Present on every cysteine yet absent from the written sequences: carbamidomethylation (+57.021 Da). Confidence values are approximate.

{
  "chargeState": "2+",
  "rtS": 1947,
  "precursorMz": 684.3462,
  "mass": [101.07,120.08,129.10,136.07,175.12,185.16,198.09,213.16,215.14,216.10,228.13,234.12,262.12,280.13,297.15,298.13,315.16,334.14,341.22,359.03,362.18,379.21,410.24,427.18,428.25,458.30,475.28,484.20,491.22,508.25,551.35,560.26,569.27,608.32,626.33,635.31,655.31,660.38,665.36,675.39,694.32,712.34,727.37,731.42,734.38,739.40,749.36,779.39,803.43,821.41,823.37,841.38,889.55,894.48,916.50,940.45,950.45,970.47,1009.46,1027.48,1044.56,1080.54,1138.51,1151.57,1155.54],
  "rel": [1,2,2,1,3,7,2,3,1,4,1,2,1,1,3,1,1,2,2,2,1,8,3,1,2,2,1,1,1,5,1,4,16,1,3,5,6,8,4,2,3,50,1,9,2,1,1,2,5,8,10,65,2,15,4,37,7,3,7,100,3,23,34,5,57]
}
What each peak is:
y1	175.12
y3	379.21
y4	508.25
y5	655.31
y6	712.34
y7	841.38
y8	940.45
y9	1027.48
y10	1155.54
b2	213.16
b3	341.22
b4	428.25
y3-NH3	362.18
y4-NH3	491.22
y7-H2O	823.37
y9-H2O	1009.46
y10-NH3	1138.51
y10-H2O++	569.27
b4-H2O	410.24
a2	185.16
int(QS-H2O)	198.09
int(QS)	216.10
int(VQ)	228.13
int(VQS-H2O)	297.15
int(VQS)	315.16
int(EGF)	334.14
immonium Q	101.07
immonium F	120.08
Best candidate: LVQSVEGFEGFR
ID confidence: very strong
Modified residues: none; Calculated monoisotopic mass: 1366.6881 Da; Matched intensity: 76%; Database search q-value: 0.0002; Protein: Uncharacterized protein (PPAR00522_LOCUS21450, A0A7S0VSX0); Measured neutral mass: 1366.678 Da; Stretches of unproven order: L1-V2, G10-F11

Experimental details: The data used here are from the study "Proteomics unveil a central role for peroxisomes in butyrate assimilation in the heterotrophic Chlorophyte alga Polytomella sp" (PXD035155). organism=Polytomella sp. SAG 198.80. Recorded for this sample: strain: SAG 198.80; material: cells; medium: HAP medium with acetate (1 gC/L); time: exponential growth phase. The digesting enzyme was trypsin. Spectra were acquired on Q Exactive HF.